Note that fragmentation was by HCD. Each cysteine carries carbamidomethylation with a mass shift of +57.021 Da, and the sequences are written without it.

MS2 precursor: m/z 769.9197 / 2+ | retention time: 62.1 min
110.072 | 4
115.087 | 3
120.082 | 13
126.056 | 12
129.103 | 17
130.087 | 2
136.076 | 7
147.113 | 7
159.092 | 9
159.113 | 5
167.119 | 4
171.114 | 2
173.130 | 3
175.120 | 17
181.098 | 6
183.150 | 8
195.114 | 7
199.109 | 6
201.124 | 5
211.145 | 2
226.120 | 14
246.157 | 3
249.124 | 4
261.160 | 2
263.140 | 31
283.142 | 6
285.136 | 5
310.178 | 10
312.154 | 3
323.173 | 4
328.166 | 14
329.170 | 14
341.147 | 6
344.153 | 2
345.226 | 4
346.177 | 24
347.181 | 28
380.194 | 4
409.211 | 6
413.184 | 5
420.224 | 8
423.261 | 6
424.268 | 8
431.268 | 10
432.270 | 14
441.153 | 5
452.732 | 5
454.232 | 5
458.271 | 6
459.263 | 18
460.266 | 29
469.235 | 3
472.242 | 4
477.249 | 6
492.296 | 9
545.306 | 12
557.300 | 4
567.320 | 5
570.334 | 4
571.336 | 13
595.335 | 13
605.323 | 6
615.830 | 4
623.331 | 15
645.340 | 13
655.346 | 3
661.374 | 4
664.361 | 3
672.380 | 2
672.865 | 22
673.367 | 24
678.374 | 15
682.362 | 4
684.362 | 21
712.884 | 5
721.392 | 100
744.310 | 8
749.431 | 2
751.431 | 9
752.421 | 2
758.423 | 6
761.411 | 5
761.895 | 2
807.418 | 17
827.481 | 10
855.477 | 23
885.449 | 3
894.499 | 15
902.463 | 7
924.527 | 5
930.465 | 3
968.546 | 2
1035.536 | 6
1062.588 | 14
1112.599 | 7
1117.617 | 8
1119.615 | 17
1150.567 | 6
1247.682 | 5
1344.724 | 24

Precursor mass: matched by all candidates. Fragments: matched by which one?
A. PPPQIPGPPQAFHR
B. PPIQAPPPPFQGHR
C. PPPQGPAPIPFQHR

Choice C, PPPQGPAPIPFQHR. Matching the b and y ions to the spectrum gives 8 for A, 5 for B and 14 for C.

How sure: very high, 99%
Peak annotations: y13^2 721.39 | y12 1344.72 | y12^2 13C 673.37 | b9 855.48 | y12^2 672.87 | y5 684.36 | y10 1119.62 | y1 175.12 | y7 894.50 | int(GPA) 226.12 | y9 1062.59 | b7 645.34 | imm F 120.08 | a9 827.48 | b4 420.22 | b2 195.11 | int(PQG) 283.14 | b5 477.25 | y13-NH3^2 712.88 | prec-NH3^2 761.41 | y11 1247.68 | int(PPQ) 323.17 | imm H 110.07 | y11-NH3^2 615.83 | int(PPQG) 380.19 | a2 167.12